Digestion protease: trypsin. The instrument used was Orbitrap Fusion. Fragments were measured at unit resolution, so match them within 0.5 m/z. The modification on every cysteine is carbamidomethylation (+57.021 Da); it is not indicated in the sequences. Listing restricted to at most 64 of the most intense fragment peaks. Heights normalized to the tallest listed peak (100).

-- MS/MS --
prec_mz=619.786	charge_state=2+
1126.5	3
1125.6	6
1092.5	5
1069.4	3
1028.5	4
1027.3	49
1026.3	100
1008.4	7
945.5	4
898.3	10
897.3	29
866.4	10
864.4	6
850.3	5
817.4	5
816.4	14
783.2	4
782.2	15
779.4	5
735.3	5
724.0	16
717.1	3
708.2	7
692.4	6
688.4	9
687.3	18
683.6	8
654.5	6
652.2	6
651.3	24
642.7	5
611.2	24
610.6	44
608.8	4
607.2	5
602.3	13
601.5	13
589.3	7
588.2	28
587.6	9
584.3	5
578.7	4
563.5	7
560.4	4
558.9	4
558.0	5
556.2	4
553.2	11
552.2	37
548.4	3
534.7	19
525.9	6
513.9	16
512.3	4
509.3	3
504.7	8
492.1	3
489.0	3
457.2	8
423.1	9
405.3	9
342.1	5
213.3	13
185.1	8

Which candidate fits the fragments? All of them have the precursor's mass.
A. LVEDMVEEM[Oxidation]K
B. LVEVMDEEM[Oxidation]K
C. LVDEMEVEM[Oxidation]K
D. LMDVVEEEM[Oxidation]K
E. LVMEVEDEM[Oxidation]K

A
Matched ions (b and y): 17 for A, 13 for B, 14 for C, 9 for D and 9 for E.

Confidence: 99%
Fragment assignments:
m/z 185.1: a2
m/z 213.3: b2
m/z 342.1: b3
m/z 423.1: y3
m/z 457.2: b4
m/z 513.9: y8^2
m/z 552.2: y4
m/z 553.2: y4 iso1
m/z 588.2: b5
m/z 589.3: b5 iso1
m/z 610.6: parent-H2O^2
m/z 651.3: y5
m/z 652.2: y5 iso1
m/z 687.3: b6
m/z 688.4: b6 iso1
m/z 782.2: y6
m/z 783.2: y6 iso1
m/z 816.4: b7
m/z 817.4: b7 iso1
m/z 897.3: y7
m/z 898.3: y7 iso1
m/z 945.5: b8
m/z 1008.4: y8-H2O
m/z 1026.3: y8
m/z 1027.3: y8 iso1
m/z 1092.5: b9
m/z 1125.6: y9
m/z 1126.5: y9 iso1